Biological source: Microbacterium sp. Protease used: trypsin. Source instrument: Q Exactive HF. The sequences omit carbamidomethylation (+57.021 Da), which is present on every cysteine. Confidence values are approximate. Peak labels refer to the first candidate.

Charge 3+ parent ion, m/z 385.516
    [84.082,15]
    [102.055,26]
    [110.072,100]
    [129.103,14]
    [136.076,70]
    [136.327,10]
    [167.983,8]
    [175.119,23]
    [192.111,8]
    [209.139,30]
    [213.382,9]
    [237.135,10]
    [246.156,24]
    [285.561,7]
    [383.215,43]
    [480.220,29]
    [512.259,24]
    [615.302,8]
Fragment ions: 175.119 -> y1 +R, 246.156 -> y2 +A, 383.215 -> y3 +H, 192.111 -> y3^2, 512.259 -> y4 +E, 237.135 -> b2 +HV, 480.220 -> b5 +DAG, 209.139 -> a2, 102.055 -> immonium E, 110.072 -> immonium H, 136.076 -> immonium Y
Proposed peptides:
  HVDAGYEHAR (99%)
Modified residues: none | Bond coverage: 6 of 9 | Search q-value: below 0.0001 | Neutral mass: 1153.526 Da